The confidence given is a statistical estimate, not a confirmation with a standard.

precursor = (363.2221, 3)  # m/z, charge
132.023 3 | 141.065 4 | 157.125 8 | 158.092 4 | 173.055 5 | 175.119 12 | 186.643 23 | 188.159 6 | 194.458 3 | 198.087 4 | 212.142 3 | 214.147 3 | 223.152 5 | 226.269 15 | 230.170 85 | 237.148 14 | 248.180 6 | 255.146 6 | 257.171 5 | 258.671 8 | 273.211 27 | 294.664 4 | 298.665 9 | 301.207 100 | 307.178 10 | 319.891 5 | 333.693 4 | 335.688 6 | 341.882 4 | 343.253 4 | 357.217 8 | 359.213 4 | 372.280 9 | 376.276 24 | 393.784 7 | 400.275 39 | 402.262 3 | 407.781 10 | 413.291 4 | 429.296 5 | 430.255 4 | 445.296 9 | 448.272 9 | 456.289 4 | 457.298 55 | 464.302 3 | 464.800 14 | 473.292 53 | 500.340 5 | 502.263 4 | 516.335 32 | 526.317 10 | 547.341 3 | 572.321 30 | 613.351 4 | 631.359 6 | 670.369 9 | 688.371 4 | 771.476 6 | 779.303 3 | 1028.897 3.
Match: (tmt)-AVGDAS(-h2o)K(tmt), probability 90%
Matched intensity: 62% | Bond coverage: 6 of 6 | From protein: Talin-1 (TLN1, Q9Y490) | Residues: 1215-1221 | Organism: Homo sapiens
Fragment assignments:
132.023 3 <unassigned> | 141.065 4 <int. AS(-h2o)> | 157.125 8 <unassigned> | 158.092 4 <unassigned> | 173.055 5 <int. GD> | 175.119 12 <unassigned> | 186.643 23 <unassigned> | 188.159 6 <unassigned> | 194.458 3 <unassigned> | 198.087 4 <unassigned> | 212.142 3 <unassigned> | 214.147 3 <y2-18^2> | 223.152 5 <y2^2> | 226.269 15 <unassigned> | 230.170 85 <cleaved tag> | 237.148 14 <unassigned> | 248.180 6 <unassigned> | 255.146 6 <unassigned> | 257.171 5 <unassigned> | 258.671 8 <y3^2> | 273.211 27 <a1> | 294.664 4 <unassigned> | 298.665 9 <unassigned> | 301.207 100 <b1> | 307.178 10 <y4-18^2> | 319.891 5 <unassigned> | 333.693 4 <unassigned> | 335.688 6 <y5-18^2> | 341.882 4 <unassigned> | 343.253 4 <unassigned> | 357.217 8 <parent-18^3> | 359.213 4 <unassigned> | 372.280 9 <a2> | 376.276 24 <y1> | 393.784 7 <unassigned> | 400.275 39 <b2> | 402.262 3 <unassigned> | 407.781 10 <unassigned> | 413.291 4 <unassigned> | 429.296 5 <a3> | 430.255 4 <unassigned> | 445.296 9 <y2> | 448.272 9 <unassigned> | 456.289 4 <unassigned> | 457.298 55 <b3> | 464.302 3 <unassigned> | 464.800 14 <unassigned> | 473.292 53 <unassigned> | 500.340 5 <unassigned> | 502.263 4 <unassigned> | 516.335 32 <y3> | 526.317 10 <unassigned> | 547.341 3 <unassigned> | 572.321 30 <b4> | 613.351 4 <y4-18> | 631.359 6 <y4> | 670.369 9 <y5-18> | 688.371 4 <unassigned> | 771.476 6 <unassigned> | 779.303 3 <unassigned> | 1028.897 3 <unassigned>.

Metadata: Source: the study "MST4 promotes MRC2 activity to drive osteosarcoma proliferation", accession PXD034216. The sample was prepared from Homo sapiens. Sample details: strain: SaOS-2; material: osteosarcoma cells; tmt mix: MST4 overexpression and empty vector control, three replicates each. Proteolysis: trypsin. Measured on Orbitrap Fusion (HCD).